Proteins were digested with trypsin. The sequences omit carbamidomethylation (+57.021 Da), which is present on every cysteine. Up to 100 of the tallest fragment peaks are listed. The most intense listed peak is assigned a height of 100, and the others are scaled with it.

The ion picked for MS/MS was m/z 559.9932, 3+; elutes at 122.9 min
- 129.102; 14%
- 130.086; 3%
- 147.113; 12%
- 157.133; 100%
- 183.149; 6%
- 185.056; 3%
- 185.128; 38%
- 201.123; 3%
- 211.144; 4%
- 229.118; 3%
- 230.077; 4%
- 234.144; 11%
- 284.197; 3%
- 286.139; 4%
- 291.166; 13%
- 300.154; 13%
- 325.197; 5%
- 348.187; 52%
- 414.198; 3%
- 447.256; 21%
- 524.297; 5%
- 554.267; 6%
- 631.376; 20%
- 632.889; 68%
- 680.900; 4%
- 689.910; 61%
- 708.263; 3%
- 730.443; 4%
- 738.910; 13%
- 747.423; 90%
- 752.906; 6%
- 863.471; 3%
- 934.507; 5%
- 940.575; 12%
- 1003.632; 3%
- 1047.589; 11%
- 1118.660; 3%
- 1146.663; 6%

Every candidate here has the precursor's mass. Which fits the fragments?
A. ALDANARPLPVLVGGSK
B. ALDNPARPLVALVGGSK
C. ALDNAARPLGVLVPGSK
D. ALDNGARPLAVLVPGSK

Option B, ALDNPARPLVALVGGSK.

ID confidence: very strong, 99%
Fragment assignments: {"y1": 147.113, "y2": 234.144, "y3": 291.166, "y4": 348.187, "y5": 447.256, "y7": 631.376, "y8": 730.443, "y10": 940.575, "y13++": 632.889, "y14++": 689.910, "y15++": 747.423, "b2": 185.128, "b3": 300.154, "b4": 414.198, "b10": 1047.589, "b10++": 524.297, "y1-H2O": 129.102, "y1-NH3": 130.086, "y14-H2O++": 680.900, "y15-NH3++": 738.910, "a2": 157.133, "internal PL-CO": 183.149, "internal LD-CO": 201.123, "internal PL": 211.144, "internal LD": 229.118, "internal DN": 230.077, "internal LVA": 284.197, "internal PAR": 325.197}